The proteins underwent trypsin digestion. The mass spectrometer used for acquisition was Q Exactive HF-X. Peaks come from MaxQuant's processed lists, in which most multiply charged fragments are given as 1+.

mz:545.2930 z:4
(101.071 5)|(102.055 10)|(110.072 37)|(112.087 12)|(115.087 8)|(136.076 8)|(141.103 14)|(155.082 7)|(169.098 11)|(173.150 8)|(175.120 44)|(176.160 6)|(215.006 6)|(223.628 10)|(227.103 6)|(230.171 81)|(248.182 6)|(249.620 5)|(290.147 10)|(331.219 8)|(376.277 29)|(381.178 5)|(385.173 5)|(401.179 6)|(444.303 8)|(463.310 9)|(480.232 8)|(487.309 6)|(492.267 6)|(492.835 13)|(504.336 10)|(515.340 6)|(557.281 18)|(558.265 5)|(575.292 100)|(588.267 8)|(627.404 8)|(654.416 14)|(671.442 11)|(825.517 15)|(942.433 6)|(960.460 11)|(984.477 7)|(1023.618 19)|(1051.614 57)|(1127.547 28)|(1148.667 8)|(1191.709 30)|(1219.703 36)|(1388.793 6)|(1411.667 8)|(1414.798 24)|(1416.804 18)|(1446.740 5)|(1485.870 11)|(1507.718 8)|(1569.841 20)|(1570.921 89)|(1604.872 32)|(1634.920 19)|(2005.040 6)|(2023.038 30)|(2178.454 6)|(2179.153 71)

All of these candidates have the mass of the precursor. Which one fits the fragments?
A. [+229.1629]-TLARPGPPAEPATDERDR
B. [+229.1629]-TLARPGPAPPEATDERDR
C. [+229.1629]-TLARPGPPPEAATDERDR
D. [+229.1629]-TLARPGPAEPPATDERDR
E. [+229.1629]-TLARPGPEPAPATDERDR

E. b and y ions with a match: 12 for A, 10 for B, 10 for C, 12 for D and 15 for E.

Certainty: near certain
Annotation: immonium E 102.055 | immonium R-NH3 112.087 | y1 175.120 | y3^2 223.628 | cleaved tag 230.171 | y2 290.147 | b1 331.219 | PGPE internal 381.178 | PATD internal 385.173 | DER internal 401.179 | b2 444.303 | y8^2 480.232 | b3 515.340 | y4-H2O 557.281 | y4-NH3 558.265 | y4 575.292 | b4-NH3 654.416 | b4 671.442 | b6 825.517 | y8-NH3 942.433 | a8 1023.618 | b8 1051.614 | y10 1127.547 | b9 1148.667 | a10 1191.709 | b10 1219.703 | y14 1507.718